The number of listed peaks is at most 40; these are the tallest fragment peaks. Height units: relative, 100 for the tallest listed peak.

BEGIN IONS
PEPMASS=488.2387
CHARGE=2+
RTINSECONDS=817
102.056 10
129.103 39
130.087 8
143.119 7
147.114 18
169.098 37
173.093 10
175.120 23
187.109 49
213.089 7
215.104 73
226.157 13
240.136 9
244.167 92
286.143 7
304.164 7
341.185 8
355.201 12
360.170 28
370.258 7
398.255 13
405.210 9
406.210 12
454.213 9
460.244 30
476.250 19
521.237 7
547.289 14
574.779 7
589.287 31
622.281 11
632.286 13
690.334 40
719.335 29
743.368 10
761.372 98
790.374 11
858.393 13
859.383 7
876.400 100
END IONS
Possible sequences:
#1 VDATESEPK	99%
Calculated monoisotopic mass: 974.4557 Da | Observed mass: 974.463 Da | Peptide ends: one end was not made by the enzyme | Stretches of unproven order: S6-E7
Annotation:
102.056: immonium E
129.103: y1-H2O
130.087: y1-NH3
147.114: y1
173.093: internal-AT
187.109: a2
215.104: b2
226.157: y2-H2O
244.167: y2
286.143: b3
355.201: y3-H2O
460.244: y4
589.287: y5
690.334: y6
743.368: y7-H2O
761.372: y7
858.393: y8-H2O
859.383: y8-H2O isotope
876.400: y8

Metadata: Sample details: run type: standard; material: synthetic tryptic peptide pool. Instrument and fragmentation method: Orbitrap Fusion ETD, HCD. Sample: chemically synthesised peptides.